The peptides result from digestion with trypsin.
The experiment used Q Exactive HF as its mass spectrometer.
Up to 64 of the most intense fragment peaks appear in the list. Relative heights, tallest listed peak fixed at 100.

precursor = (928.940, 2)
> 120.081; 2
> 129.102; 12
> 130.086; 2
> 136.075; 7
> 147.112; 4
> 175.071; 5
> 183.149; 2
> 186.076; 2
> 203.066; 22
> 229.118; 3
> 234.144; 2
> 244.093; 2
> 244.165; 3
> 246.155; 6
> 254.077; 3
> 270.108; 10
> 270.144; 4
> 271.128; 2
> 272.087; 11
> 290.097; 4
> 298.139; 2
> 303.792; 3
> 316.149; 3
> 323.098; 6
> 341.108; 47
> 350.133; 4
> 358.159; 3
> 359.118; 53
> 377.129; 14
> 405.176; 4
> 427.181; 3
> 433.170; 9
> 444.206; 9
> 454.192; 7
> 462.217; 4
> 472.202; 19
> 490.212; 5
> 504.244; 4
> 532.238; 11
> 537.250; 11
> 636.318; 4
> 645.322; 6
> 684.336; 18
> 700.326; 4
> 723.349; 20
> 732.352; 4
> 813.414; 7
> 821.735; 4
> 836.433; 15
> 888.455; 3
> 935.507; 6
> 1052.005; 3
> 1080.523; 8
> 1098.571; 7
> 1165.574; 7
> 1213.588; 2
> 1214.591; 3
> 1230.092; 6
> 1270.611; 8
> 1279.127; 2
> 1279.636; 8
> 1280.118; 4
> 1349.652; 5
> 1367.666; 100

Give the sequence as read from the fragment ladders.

Precursor record: m/z 928.940 | charge 2+ | neutral mass 1855.865 Da.

y ladder, read from the C-terminal end, beginning with water plus a proton (19.018):
y1 147.112: +128.094 = K
y2 234.144: +87.032 = S
y? 537.250: +303.106 = a gap that this step does not resolve
y? 636.318: +99.068 = V
y? 723.349: +87.031 = S
y? 836.433: +113.084 = L/I
y? 935.507: +99.074 = V
y? 1098.571: +163.064 = Y
y? 1213.588: +115.017 = D
y? 1270.611: +57.023 = G
y? 1367.666: +97.055 = P
From: last y ion; to: whole peptide (MH+); difference: 489.21 = a gap that this step does not resolve

b ions read from the N-terminal end; the starting point is a proton (1.007):
b2 203.066: +202.059 = a gap that fits A + M, or D + S (order open)
b3 290.097: +87.031 = S
b4 377.129: +87.032 = S
b5 490.212: +113.083 = L/I

Result: <202.059>SSLPGDYVLSV<303.106>SK, incomplete where a mass is shown. L = Leu or Ile.

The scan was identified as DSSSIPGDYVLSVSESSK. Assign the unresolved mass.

Gap 202.059 -> DS (202.059)
Gap 303.106 -> SES (303.107)
The whole peptide comes to 1855.869 Da, against 1855.865 measured.

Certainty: confident, 99%
Interpreted peaks:
mz,ion
129.102,y1-H2O
130.086,y1-NH3
136.075,imm(Y)
147.112,y1
175.071,a2
203.066,b2
234.144,y2
270.108,int(PGD)
272.087,b3-H2O
290.097,b3
298.139,int(VSE-H2O)
316.149,int(VSE)
359.118,b4-H2O
377.129,b4
433.170,int(PGDY)
462.217,a5
472.202,b5-H2O
490.212,b5
532.238,int(PGDYV)
537.250,y5
636.318,y6
645.322,int(PGDYVL)
684.336,y13++
723.349,y7
836.433,y8
935.507,y9
1098.571,y10
1213.588,y11
1214.591,y11 isotope
1270.611,y12
1349.652,y13-H2O
1367.666,y13